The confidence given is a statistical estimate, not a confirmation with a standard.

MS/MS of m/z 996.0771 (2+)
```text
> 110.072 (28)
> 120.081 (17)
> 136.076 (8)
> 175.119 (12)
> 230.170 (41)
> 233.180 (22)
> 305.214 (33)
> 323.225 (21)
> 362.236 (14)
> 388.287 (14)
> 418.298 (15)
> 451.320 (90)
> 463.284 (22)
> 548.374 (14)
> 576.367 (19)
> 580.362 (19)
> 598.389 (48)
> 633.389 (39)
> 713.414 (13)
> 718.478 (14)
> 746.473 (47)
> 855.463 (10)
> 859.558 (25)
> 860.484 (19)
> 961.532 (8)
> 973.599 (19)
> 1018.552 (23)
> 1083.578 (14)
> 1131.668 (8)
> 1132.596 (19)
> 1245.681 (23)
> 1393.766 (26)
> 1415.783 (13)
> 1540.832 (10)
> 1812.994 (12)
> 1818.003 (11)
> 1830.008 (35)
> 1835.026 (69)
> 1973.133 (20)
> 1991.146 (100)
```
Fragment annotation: 120.08 (imm(F)) | 305.21 (whole tag) | 362.24 (b1) | 451.32 (y1) | 463.28 (b2) | 548.37 (a3) | 576.37 (b3) | 598.39 (y2) | 633.39 (b4) | 713.41 (y3) | 718.48 (a5) | 746.47 (b5) | 859.56 (b6) | 860.48 (y4) | 961.53 (y5) | 973.60 (b7) | 1018.55 (y6) | 1131.67 (b9) | 1132.60 (y7) | 1245.68 (y8) | 1393.77 (b11) | 1415.78 (y10) | 1540.83 (b12) | 1991.15 (precursor)
Top candidate: [+304.2071]-GTLGILNGTFDFK[+304.2071] [0.99]
PTMs: a TMTpro tag on the N-terminus and a TMTpro tag on K13
Chemical formula: C80[13C]14H149N17[15N]4O25
Theoretical neutral mass: 1990.1385 Da
Precursor mass error: +0.6 ppm
Bond coverage: 12 of 12
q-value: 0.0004
Protein: Signal recognition particle receptor subunit alpha (SRPRA, A0A9F2NNY0)
Protein positions: 66-78
Species: Python bivittatus
Precursor neutral mass: 1990.140 Da
Residues whose order the peaks leave open: none

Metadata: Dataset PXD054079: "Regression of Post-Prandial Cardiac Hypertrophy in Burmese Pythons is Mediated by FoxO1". The sample was sourced from Python bivittatus. Sample conditions: material: heart ventricle tissue; mixed: pooled feeding timepoints (TMT multiplex). Peptides were produced with trypsin as the protease. Mass spectrometer used: Q Exactive HF-X. Where isotope peaks gave a fragment's charge, it was converted to its singly charged m/z.